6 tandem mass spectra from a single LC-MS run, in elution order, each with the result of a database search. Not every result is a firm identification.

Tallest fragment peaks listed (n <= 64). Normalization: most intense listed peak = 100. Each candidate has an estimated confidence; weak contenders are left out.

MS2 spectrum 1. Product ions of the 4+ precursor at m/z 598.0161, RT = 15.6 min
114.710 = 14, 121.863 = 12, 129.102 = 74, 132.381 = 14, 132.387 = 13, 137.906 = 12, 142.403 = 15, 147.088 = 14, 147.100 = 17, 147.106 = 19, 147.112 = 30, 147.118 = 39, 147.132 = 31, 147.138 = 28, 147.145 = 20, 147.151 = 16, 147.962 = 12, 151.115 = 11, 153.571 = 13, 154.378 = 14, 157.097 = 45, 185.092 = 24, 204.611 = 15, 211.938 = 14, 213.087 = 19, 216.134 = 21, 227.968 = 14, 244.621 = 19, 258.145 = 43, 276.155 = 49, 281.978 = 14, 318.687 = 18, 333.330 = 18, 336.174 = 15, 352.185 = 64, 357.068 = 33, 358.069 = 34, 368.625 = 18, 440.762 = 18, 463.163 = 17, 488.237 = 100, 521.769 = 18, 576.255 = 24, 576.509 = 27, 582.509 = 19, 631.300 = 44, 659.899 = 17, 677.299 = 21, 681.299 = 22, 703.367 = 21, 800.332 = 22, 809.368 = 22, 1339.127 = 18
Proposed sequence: SPEENTNNNQAKDEDSKPDEK
Est. probability: 0.90
Order taken from the database: E3-N7, N8-Q10, A11-D15, S16-K17, P18-D19
Fragment annotation:
114.710 = 14 (?), 121.863 = 12 (?), 129.102 = 74 (y1-H2O), 132.381 = 14 (?), 132.387 = 13 (?), 137.906 = 12 (?), 142.403 = 15 (?), 147.088 = 14 (?), 147.100 = 17 (?), 147.106 = 19 (?), 147.112 = 30 (y1), 147.118 = 39 (?), 147.132 = 31 (?), 147.138 = 28 (?), 147.145 = 20 (?), 147.151 = 16 (?), 147.962 = 12 (?), 151.115 = 11 (?), 153.571 = 13 (?), 154.378 = 14 (?), 157.097 = 45 (a2), 185.092 = 24 (b2), 204.611 = 15 (?), 211.938 = 14 (?), 213.087 = 19 (?), 216.134 = 21 (?), 227.968 = 14 (?), 244.621 = 19 (y4^2+), 258.145 = 43 (y2-H2O), 276.155 = 49 (y2), 281.978 = 14 (?), 318.687 = 18 (?), 333.330 = 18 (?), 336.174 = 15 (?), 352.185 = 64 (y6^2+), 357.068 = 33 (?), 358.069 = 34 (?), 368.625 = 18 (?), 440.762 = 18 (?), 463.163 = 17 (?), 488.237 = 100 (y4), 521.769 = 18 (?), 576.255 = 24 (y20^4+), 576.509 = 27 (y20^4+ isotope), 582.509 = 19 (?), 631.300 = 44 (y11^2+), 659.899 = 17 (?), 677.299 = 21 (?), 681.299 = 22 (?), 703.367 = 21 (y6), 800.332 = 22 (?), 809.368 = 22 (y14^2+), 1339.127 = 18 (?)

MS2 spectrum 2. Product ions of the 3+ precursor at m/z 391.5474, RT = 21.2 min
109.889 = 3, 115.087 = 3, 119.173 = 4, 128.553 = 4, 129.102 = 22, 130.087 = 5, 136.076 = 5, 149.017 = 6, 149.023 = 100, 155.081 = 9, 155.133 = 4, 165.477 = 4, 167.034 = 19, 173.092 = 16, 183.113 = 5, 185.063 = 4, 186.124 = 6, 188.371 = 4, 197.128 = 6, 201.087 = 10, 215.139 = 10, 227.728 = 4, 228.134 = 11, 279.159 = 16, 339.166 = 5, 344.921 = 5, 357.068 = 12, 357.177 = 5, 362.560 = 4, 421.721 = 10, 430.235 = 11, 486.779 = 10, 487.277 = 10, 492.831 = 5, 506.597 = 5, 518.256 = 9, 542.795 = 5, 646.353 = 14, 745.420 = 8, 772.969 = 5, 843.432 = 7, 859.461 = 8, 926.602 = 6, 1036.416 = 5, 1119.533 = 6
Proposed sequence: AELNVKQNEK
Est. probability: 0.99
Order taken from the database: A1-E2, Q7-K10
Fragment annotation:
109.889 = 3 (?), 115.087 = 3 (?), 119.173 = 4 (?), 128.553 = 4 (?), 129.102 = 22 (y1-H2O), 130.087 = 5 (y1-NH3), 136.076 = 5 (?), 149.017 = 6 (?), 149.023 = 100 (?), 155.081 = 9 (?), 155.133 = 4 (?), 165.477 = 4 (?), 167.034 = 19 (?), 173.092 = 16 (a2), 183.113 = 5 (?), 185.063 = 4 (?), 186.124 = 6 (?), 188.371 = 4 (?), 197.128 = 6 (?), 201.087 = 10 (b2), 215.139 = 10 (?), 227.728 = 4 (?), 228.134 = 11 (?), 279.159 = 16 (?), 339.166 = 5 (int. ELN-H2O), 344.921 = 5 (?), 357.068 = 12 (?), 357.177 = 5 (int. ELN), 362.560 = 4 (?), 421.721 = 10 (y7-NH3^2+), 430.235 = 11 (y7^2+), 486.779 = 10 (y8^2+), 487.277 = 10 (y8^2+ isotope), 492.831 = 5 (?), 506.597 = 5 (?), 518.256 = 9 (y4), 542.795 = 5 (?), 646.353 = 14 (y5), 745.420 = 8 (y6), 772.969 = 5 (?), 843.432 = 7 (?), 859.461 = 8 (y7), 926.602 = 6 (?), 1036.416 = 5 (?), 1119.533 = 6 (?)

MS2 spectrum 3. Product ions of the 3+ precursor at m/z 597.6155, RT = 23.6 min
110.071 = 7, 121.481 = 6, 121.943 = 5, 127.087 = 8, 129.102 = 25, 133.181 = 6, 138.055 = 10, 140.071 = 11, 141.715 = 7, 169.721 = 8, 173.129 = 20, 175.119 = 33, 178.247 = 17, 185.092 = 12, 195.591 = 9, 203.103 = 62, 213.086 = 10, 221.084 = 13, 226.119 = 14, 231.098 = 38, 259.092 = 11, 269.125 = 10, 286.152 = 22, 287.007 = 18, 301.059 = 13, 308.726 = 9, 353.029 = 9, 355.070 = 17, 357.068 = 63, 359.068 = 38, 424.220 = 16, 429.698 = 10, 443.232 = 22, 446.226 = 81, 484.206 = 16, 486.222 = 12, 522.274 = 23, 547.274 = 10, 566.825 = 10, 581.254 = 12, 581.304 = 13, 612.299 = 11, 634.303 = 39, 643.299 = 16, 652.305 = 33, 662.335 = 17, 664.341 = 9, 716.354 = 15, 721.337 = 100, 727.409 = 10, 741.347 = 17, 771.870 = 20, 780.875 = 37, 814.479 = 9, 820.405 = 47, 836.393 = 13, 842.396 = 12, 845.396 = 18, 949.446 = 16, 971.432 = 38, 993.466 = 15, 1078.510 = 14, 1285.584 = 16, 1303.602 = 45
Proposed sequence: TEEKPQEEVSSTPSDK
Est. probability: 0.99
Order taken from the database: P5-E7, P13-K16
Fragment annotation:
110.071 = 7 (?), 121.481 = 6 (?), 121.943 = 5 (?), 127.087 = 8 (?), 129.102 = 25 (y1-H2O), 133.181 = 6 (?), 138.055 = 10 (?), 140.071 = 11 (?), 141.715 = 7 (?), 169.721 = 8 (?), 173.129 = 20 (?), 175.119 = 33 (?), 178.247 = 17 (?), 185.092 = 12 (int. PS), 195.591 = 9 (?), 203.103 = 62 (a2), 213.086 = 10 (b2-H2O), 221.084 = 13 (?), 226.119 = 14 (int. PQ), 231.098 = 38 (b2), 259.092 = 11 (int. EE), 269.125 = 10 (?), 286.152 = 22 (?), 287.007 = 18 (?), 301.059 = 13 (?), 308.726 = 9 (?), 353.029 = 9 (?), 355.070 = 17 (?), 357.068 = 63 (?), 359.068 = 38 (?), 424.220 = 16 (?), 429.698 = 10 (?), 443.232 = 22 (?), 446.226 = 81 (y4), 484.206 = 16 (int. PQEE), 486.222 = 12 (b8^2+), 522.274 = 23 (?), 547.274 = 10 (y5), 566.825 = 10 (?), 581.254 = 12 (?), 581.304 = 13 (?), 612.299 = 11 (?), 634.303 = 39 (y6), 643.299 = 16 (y12-H2O^2+), 652.305 = 33 (y12^2+), 662.335 = 17 (?), 664.341 = 9 (?), 716.354 = 15 (y13^2+), 721.337 = 100 (y7), 727.409 = 10 (?), 741.347 = 17 (?), 771.870 = 20 (y14-H2O^2+), 780.875 = 37 (y14^2+), 814.479 = 9 (?), 820.405 = 47 (y8), 836.393 = 13 (y15-H2O^2+), 842.396 = 12 (b7), 845.396 = 18 (y15^2+), 949.446 = 16 (y9), 971.432 = 38 (b8), 993.466 = 15 (?), 1078.510 = 14 (?), 1285.584 = 16 (y12-H2O), 1303.602 = 45 (y12)

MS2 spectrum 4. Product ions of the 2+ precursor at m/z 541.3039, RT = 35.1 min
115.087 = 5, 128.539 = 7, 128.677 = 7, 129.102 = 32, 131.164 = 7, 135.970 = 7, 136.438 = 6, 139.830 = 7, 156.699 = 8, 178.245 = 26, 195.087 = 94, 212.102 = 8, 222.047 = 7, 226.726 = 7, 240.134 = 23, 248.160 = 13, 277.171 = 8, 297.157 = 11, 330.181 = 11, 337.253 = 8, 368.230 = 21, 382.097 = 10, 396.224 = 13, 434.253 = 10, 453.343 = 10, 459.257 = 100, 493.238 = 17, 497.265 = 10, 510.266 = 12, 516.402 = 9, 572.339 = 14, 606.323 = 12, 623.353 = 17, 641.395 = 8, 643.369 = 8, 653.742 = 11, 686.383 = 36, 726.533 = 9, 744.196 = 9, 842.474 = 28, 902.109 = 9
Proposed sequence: [Gln->pyro-Glu]-QKGVNIPNTK
Est. probability: 0.99
Order taken from the database: Q1-K2, P7-N8, T9-K10
Fragment annotation:
115.087 = 5 (?), 128.539 = 7 (?), 128.677 = 7 (?), 129.102 = 32 (y1-H2O), 131.164 = 7 (?), 135.970 = 7 (?), 136.438 = 6 (?), 139.830 = 7 (?), 156.699 = 8 (?), 178.245 = 26 (?), 195.087 = 94 (?), 212.102 = 8 (int. PN), 222.047 = 7 (?), 226.726 = 7 (?), 240.134 = 23 (b2), 248.160 = 13 (y2), 277.171 = 8 (?), 297.157 = 11 (b3), 330.181 = 11 (?), 337.253 = 8 (?), 368.230 = 21 (a4), 382.097 = 10 (?), 396.224 = 13 (b4), 434.253 = 10 (?), 453.343 = 10 (?), 459.257 = 100 (y4), 493.238 = 17 (b5-NH3), 497.265 = 10 (?), 510.266 = 12 (b5), 516.402 = 9 (?), 572.339 = 14 (y5), 606.323 = 12 (b6-NH3), 623.353 = 17 (b6), 641.395 = 8 (?), 643.369 = 8 (?), 653.742 = 11 (?), 686.383 = 36 (y6), 726.533 = 9 (?), 744.196 = 9 (?), 842.474 = 28 (y8), 902.109 = 9 (?)

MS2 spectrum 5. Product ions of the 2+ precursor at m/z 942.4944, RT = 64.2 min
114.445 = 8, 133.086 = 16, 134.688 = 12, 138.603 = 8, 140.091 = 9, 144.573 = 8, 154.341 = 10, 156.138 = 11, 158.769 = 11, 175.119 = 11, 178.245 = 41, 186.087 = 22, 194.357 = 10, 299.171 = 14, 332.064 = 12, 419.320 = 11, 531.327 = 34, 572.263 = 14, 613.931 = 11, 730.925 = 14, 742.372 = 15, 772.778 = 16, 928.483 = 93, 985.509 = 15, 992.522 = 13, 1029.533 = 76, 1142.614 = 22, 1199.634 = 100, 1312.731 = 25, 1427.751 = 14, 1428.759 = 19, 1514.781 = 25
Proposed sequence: ALNASDIGITPANDGSVIR
Est. probability: 0.50
Next best: ALNASDLGITPANDGSVIR, probability 0.50
Fragment annotation (first sequence):
114.445 = 8 (?), 133.086 = 16 (?), 134.688 = 12 (?), 138.603 = 8 (?), 140.091 = 9 (?), 144.573 = 8 (?), 154.341 = 10 (?), 156.138 = 11 (?), 158.769 = 11 (?), 175.119 = 11 (y1), 178.245 = 41 (?), 186.087 = 22 (int. NA), 194.357 = 10 (?), 299.171 = 14 (b3), 332.064 = 12 (?), 419.320 = 11 (?), 531.327 = 34 (y5), 572.263 = 14 (b6), 613.931 = 11 (?), 730.925 = 14 (?), 742.372 = 15 (b8), 772.778 = 16 (?), 928.483 = 93 (y9), 985.509 = 15 (?), 992.522 = 13 (?), 1029.533 = 76 (y10), 1142.614 = 22 (y11), 1199.634 = 100 (y12), 1312.731 = 25 (y13), 1427.751 = 14 (y14), 1428.759 = 19 (y14 isotope), 1514.781 = 25 (y15)

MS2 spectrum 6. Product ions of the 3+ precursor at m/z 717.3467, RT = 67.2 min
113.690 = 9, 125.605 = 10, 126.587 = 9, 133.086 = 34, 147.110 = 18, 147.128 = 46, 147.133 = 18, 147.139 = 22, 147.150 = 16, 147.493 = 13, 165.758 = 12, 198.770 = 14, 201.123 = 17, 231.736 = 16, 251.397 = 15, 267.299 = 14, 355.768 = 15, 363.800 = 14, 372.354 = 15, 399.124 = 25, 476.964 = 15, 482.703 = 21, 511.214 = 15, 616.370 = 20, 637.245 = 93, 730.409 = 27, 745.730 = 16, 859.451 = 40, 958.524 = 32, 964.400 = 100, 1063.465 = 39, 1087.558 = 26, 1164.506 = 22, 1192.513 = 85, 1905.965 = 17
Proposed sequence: DDATREFEVEVENDGIIAK
Est. probability: 0.90
Order taken from the database: D1-E8, D14-A18
Fragment annotation:
113.690 = 9 (?), 125.605 = 10 (?), 126.587 = 9 (?), 133.086 = 34 (?), 147.110 = 18 (y1), 147.128 = 46 (?), 147.133 = 18 (?), 147.139 = 22 (?), 147.150 = 16 (?), 147.493 = 13 (?), 165.758 = 12 (?), 198.770 = 14 (?), 201.123 = 17 (y2-NH3), 231.736 = 16 (?), 251.397 = 15 (?), 267.299 = 14 (?), 355.768 = 15 (?), 363.800 = 14 (?), 372.354 = 15 (?), 399.124 = 25 (?), 476.964 = 15 (?), 482.703 = 21 (b8^2+), 511.214 = 15 (?), 616.370 = 20 (y6), 637.245 = 93 (?), 730.409 = 27 (y7), 745.730 = 16 (?), 859.451 = 40 (y8), 958.524 = 32 (y9), 964.400 = 100 (b8), 1063.465 = 39 (b9), 1087.558 = 26 (y10), 1164.506 = 22 (?), 1192.513 = 85 (b10), 1905.965 = 17 (?)

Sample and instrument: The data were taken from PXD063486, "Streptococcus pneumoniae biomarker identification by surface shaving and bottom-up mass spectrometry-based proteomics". The specimen is from Streptococcus pneumoniae. Sample conditions: strain: CCUG 17113; material: intact cells (surface-shaved peptides); medium: Columbia agar with 5% horse blood; time: 18 h (stationary phase); extract: trypsin surface shaving; method: Orbitrap Fusion Lumos, DDA. The enzyme used for digestion was trypsin.